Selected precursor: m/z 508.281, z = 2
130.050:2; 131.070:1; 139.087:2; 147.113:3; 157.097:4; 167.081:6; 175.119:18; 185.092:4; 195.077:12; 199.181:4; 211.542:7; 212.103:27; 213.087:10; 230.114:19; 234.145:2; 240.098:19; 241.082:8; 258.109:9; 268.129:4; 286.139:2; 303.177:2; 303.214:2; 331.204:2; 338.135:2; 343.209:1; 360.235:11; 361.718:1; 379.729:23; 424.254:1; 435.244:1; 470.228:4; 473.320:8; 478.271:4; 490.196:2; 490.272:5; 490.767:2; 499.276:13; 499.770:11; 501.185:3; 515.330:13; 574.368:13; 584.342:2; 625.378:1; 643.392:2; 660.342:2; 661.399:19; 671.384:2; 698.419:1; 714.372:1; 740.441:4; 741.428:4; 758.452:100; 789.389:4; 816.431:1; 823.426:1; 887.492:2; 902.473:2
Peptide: QEPSTLGKR (prob. 99%)
Modified residues: none | Calculated mass: 1014.5458 Da | Matched intensity: 73% | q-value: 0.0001 | Protein's organism: Mus musculus
Peak labels:
  175.119 y1
  303.214 y2
  360.235 y3
  473.320 y4
  574.368 y5
  661.399 y6
  331.204 y6++
  758.452 y7
  379.729 y7++
  887.492 y8
  258.109 b2
  343.209 y3-NH3
  643.392 y6-H2O
  740.441 y7-H2O
  741.428 y7-NH3
  435.244 y8-H2O++
  240.098 b2-H2O
  241.082 b2-NH3
  338.135 b3-NH3
  823.426 b8-H2O
  230.114 a2
  499.276 p-H2O++
  499.770 p-NH3++
  157.097 int(PS-CO)
  167.081 int(PS-H2O)
  185.092 int(PS)
  268.129 int(PST-H2O)
  286.139 int(PST)
  584.342 int(PSTLGK)

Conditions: Species sampled: Mus musculus. Sample conditions: strain: AML12; material: hepatocyte cell line cells; genotype: doxycycline-inducible Uhrf2-BioID; treatment: doxycycline + MG-132; dose: doxycycline 10 ug/ml, MG-132 5 uM; medium: DMEM, 10% FBS, 1% penicillin/streptomycin, 50 uM biotin; extract: streptavidin pull-down of biotinylated proteins. Protein cleavage by trypsin. Spectra from Q Exactive HF.